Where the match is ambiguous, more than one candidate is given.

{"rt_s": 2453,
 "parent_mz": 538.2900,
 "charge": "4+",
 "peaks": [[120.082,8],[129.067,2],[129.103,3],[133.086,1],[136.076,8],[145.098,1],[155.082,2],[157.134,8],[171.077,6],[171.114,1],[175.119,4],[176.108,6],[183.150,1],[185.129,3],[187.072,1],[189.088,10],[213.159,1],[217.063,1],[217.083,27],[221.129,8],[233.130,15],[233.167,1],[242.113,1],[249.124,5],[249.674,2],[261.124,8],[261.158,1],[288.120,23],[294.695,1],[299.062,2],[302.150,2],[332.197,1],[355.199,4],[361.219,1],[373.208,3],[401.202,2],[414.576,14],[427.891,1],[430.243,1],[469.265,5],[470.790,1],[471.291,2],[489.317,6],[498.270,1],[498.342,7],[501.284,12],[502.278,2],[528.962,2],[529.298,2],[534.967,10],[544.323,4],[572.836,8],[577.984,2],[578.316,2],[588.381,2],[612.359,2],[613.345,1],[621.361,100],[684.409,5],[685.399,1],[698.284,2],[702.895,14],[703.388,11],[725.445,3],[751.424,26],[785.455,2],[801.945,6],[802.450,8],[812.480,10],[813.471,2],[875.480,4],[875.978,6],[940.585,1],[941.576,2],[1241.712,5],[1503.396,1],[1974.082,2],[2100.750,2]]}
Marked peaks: 120.08 imm F, 136.08 imm Y, 155.08 int(PG), 157.13 int(AI-CO), 175.12 y1, 185.13 int(AI), 187.07 int(DA), 189.09 a2, 217.08 b2, 221.13 int(FT-CO), 233.13 int(PY-CO), 233.17 int(IF-CO), 249.12 int(FT), 261.12 int(PY), 261.16 int(IF), 288.12 b3, 294.70 y5^2+, 302.15 int(PGF), 332.20 int(AIF), 361.22 y3, 373.21 a4, 401.20 b4, 414.58 y11^3+, 430.24 int(PGFK), 470.79 y8^2+, 489.32 y4, 501.28 y13^3+, 534.97 y14^3+, 544.32 y9^2+, 572.84 y10^2+, 588.38 y5, 612.36 y11-H2O^2+, 621.36 y11^2+, 702.90 y12^2+, 725.45 y6, 751.42 y13^2+, 801.95 y14^2+, 802.45 y14^2+ M+1, 812.48 y7, 875.48 y15^2+, 875.98 y15^2+ M+1, 940.59 y8, 1241.71 y11
Rank 1: TDAIFTPYPGFKSHVKVSR (confident, 99%)
Molecular formula: C100H152N26O27 | Theoretical neutral mass: 2149.1320 Da | Share of listed intensity explained: 81% | Backbone bonds with an ion: 16 of 18 | Neutral mass: 2149.131 Da | Order taken from the database: T1-D2, V17-S18

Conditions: The sample derives from Homo sapiens. Peptides were produced with trypsin as the protease. Which fragmentation method? HCD.